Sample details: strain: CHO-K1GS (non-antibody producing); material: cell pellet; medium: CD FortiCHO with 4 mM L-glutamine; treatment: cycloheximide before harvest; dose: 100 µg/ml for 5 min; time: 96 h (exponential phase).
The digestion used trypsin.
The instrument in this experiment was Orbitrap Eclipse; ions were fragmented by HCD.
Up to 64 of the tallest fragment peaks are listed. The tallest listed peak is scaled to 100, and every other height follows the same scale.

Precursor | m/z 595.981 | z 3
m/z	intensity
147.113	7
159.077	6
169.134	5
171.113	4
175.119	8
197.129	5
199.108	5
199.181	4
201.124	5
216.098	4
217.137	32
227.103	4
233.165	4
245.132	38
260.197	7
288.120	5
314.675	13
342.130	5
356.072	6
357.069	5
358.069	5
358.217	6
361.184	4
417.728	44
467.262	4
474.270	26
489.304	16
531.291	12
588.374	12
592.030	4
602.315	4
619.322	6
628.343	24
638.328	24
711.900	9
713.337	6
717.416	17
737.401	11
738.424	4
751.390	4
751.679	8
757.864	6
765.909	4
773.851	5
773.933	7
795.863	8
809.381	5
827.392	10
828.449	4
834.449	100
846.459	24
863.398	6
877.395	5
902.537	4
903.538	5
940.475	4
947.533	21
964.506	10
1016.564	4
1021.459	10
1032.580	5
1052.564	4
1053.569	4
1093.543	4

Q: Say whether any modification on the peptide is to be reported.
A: No.

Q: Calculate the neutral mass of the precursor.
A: (m/z − 1.00728) × 3 = 1784.921 Da.

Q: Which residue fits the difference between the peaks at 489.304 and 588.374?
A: The residue mass of valine (V) is 99.068, which matches the gap of 99.070.

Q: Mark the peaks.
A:
* 846.46 = y7
* 717.42 = y6
* 489.30 = y4
* 588.37 = y5
* 827.39 = b10
* 260.20 = y2
* 147.11 = y1
* 809.38 = b10-H2O
* 828.45 = y7-H2O
* 940.48 = b11
* 1016.56 = y9
* 467.26 = b6

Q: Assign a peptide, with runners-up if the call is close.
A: AAGGPLESSGIEEVTQLK
ID confidence: secure, 99%

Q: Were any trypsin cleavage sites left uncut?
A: Zero missed sites.